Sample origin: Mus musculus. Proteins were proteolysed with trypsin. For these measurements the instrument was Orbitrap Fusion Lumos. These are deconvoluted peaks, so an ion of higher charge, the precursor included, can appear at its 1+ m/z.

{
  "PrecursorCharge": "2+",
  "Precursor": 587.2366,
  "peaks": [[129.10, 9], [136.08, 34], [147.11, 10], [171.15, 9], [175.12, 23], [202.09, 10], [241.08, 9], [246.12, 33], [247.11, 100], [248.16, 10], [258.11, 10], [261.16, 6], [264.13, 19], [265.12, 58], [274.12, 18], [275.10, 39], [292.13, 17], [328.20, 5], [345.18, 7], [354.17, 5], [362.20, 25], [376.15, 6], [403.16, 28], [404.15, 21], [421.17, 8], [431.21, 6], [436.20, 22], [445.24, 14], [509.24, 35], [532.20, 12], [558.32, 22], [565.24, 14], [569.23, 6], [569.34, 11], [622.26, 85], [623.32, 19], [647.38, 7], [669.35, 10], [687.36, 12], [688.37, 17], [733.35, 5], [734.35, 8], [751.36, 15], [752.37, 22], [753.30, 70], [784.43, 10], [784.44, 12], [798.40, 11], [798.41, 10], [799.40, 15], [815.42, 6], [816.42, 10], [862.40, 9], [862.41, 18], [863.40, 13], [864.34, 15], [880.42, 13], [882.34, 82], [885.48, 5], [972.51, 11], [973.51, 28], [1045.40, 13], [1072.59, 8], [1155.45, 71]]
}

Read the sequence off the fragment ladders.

In neutral form, the 2+ precursor at m/z 587.2366 has a mass of 1172.459 Da.

With water plus a proton (19.018) as the starting point, the y ladder from the C-terminus reads:
y1 175.12: +156.10 = R
y3 436.20: +261.08 = a mass that would fit C(+57.02) + T, or M(+15.99) + N
y4 565.24: +129.04 = E
y5 622.26: +57.02 = G
y6 753.30: +131.04 = M
y7 882.34: +129.04 = E
y8 1045.40: +163.06 = Y
MH+ minus the last y ion: 128.07 = Q

Reading the b ions from the N-terminus, with a proton (1.007) as the start:
b2 292.13: +291.12 = a mass that would fit Q + Y
b3 421.17: +129.04 = E

The steps fix QYEMGE[261.08 Da]R, where a mass stands for residues that they leave open.

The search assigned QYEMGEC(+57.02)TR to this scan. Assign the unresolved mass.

Gap 261.08 -> C(+57.02)T (261.078)
Total: 1172.459 Da calculated, 1172.459 Da from the precursor.

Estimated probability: 0.99
Annotated peaks:
136.08 → immonium Y
175.12 → y1
264.13 → a2
274.12 → b2-H2O
275.10 → b2-NH3
292.13 → b2
403.16 → b3-H2O
421.17 → b3
436.20 → y3
565.24 → y4
622.26 → y5
753.30 → y6
864.34 → y7-H2O
882.34 → y7
1045.40 → y8